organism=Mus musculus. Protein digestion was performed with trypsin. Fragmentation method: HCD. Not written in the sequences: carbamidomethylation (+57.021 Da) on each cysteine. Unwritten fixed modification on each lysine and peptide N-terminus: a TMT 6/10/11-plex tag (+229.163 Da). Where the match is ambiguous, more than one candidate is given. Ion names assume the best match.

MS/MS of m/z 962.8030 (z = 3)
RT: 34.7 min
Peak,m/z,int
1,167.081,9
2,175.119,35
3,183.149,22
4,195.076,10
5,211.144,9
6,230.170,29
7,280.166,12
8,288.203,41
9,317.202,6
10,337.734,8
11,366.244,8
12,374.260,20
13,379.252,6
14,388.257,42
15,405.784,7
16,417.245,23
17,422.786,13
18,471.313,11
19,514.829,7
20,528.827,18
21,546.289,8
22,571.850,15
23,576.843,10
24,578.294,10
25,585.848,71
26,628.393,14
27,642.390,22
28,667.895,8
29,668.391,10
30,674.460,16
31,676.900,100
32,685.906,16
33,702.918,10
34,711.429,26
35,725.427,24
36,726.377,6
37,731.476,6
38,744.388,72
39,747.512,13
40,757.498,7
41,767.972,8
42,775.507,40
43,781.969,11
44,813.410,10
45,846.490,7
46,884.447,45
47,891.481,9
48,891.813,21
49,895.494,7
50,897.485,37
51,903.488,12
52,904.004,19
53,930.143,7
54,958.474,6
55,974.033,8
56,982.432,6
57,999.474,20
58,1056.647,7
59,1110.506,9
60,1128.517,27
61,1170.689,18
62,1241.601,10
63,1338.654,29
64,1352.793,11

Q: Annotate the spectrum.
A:
ion	m/z
y1+ +R	175.119
y2+ +L	288.203
y3+ +E	417.245
y4+ +E	546.289
y6+ +PT	744.388
y8+ +AS(+79.97)	982.432
b1+ +S	317.202
b2+ +K	674.460
b2++	337.734
b3+ +T	775.507
b3++	388.257
b6+ +PPS	1056.647
b6++	528.827
b7+ +N	1170.689
b7++	585.848
b8++ +L	642.390
y6-H2O+	726.377
y7-H3PO4+	813.410
y8-H3PO4+	884.447
y9-H3PO4+	999.474
y10-H3PO4+	1128.517
y11-H3PO4+	1241.601
y12-H3PO4+	1338.654
b3-H2O+	757.498
b3-H2O++	379.252
b7-H2O++	576.843
b9-H3PO4+	1352.793
b9-H3PO4++	676.900
b10-H3PO4++	725.427
b11-H3PO4++	781.969
b12-H3PO4++	846.490
b13-H3PO4++	904.004
a3+	747.512
precursor-H3PO4+++	930.143
internal PI-CO	183.149
internal PI	211.144
tag ion	230.170

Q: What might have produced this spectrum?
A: SKTPPSNLS(+79.97)PIEDAS(+79.97)PTEELR 0.99

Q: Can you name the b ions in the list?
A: b1, b2, b3, b6, b7 and b8.

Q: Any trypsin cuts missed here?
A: 1 (after K2).

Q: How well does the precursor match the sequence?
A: Compared with the calculated m/z (962.8028), the error amounts to +0.2 ppm.